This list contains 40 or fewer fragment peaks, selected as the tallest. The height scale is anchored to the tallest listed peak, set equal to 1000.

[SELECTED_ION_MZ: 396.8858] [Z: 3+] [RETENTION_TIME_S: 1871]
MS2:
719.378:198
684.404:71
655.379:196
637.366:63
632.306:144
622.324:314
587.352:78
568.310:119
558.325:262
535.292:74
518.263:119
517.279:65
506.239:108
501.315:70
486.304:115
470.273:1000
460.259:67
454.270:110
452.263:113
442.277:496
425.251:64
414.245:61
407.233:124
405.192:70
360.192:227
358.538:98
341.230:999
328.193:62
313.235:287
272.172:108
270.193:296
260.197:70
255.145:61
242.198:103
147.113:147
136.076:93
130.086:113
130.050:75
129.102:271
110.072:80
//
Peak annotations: 129.102 is y1-H2O, 130.086 is y1-NH3, 147.113 is y1, 242.198 is a2, 260.197 is y2, 270.193 is b2, 313.235 is a3, 328.193 is y6-CH4SO²⁺, 341.230 is b3, 360.192 is y6²⁺, 407.233 is y3, 442.277 is a4, 452.263 is b4-H2O, 470.273 is b4, 517.279 is y4-H2O, 518.263 is y4-NH3, 535.292 is y4, 558.325 is y5-CH4SO, 622.324 is y5, 655.379 is y6-CH4SO, 719.378 is y6
First choice: RLAEPSQM[Oxidation]LK, 99%
Molecular formula: C50H89N15O16S | Monoisotopic mass: 1187.6332 Da | Mass error: +2.0 ppm | Backbone bonds with an ion: 8 of 9 | Protein's organism: Homo sapiens | Precursor neutral mass: 1187.636 Da | Residues whose order the peaks leave open: R1-L2

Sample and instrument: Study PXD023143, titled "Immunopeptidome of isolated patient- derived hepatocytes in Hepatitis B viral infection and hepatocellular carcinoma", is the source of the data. The biological material was derived from Homo sapiens. Sample conditions: extract: HLA-I bound peptides (immunoprecipitation). Which protease was used? None; the peptides were measured undigested. Instrument and fragmentation method: Orbitrap Fusion Lumos, HCD.